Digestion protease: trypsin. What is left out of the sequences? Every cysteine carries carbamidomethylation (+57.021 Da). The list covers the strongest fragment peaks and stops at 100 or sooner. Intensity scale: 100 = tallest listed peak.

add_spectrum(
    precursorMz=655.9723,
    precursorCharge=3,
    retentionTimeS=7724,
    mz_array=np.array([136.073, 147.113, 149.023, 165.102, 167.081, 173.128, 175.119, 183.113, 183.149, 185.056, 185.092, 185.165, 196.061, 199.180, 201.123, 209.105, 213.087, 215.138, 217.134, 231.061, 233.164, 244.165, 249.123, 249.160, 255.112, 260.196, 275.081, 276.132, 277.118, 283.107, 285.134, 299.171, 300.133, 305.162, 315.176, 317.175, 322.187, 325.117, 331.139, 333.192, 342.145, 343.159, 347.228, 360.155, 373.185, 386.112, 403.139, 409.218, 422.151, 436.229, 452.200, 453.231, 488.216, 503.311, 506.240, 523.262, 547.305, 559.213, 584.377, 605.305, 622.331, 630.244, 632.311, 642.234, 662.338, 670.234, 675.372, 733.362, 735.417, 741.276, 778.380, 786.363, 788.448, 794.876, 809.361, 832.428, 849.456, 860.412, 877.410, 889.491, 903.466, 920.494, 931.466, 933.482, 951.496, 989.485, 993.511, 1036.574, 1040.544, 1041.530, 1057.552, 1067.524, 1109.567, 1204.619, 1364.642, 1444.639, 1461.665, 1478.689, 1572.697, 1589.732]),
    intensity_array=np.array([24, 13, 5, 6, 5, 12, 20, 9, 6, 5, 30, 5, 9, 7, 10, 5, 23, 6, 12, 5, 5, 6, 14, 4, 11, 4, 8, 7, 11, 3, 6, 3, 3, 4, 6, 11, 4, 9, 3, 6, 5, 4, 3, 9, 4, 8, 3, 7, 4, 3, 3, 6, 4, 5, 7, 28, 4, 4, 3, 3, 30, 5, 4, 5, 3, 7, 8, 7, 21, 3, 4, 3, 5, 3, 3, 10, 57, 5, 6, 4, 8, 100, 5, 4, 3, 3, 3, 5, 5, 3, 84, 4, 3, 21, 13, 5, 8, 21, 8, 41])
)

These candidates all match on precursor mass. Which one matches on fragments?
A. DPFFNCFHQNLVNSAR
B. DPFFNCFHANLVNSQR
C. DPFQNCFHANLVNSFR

Option C, DPFQNCFHANLVNSFR.

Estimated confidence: very high, 99%
Fragment annotation:
m/z 920.494: y8
m/z 1057.552: y9
m/z 849.456: y7
m/z 1589.732: y13-NH3
m/z 185.092: a2
m/z 622.331: y5
m/z 523.262: y4
m/z 213.087: b2
m/z 735.417: y6
m/z 1204.619: y10
m/z 1478.689: y12
m/z 175.119: y1
m/z 1364.642: y11
m/z 832.428: y7-NH3
m/z 360.155: b3
m/z 275.081: int NC
m/z 1461.665: y12-NH3
m/z 903.466: y8-NH3
m/z 506.240: y4-NH3
m/z 409.218: y3
m/z 276.132: int FQ
m/z 285.134: int FH
m/z 877.410: y14++
m/z 342.145: b3-H2O
m/z 209.105: int HA
m/z 422.151: int NCF
m/z 488.216: b4
m/z 373.185: int PFQ
m/z 322.187: y2
m/z 305.162: y2-NH3
m/z 794.876: y13-H2O++
m/z 436.229: int HANL
m/z 605.305: y5-NH3
m/z 299.171: int ANL
m/z 403.139: int QNC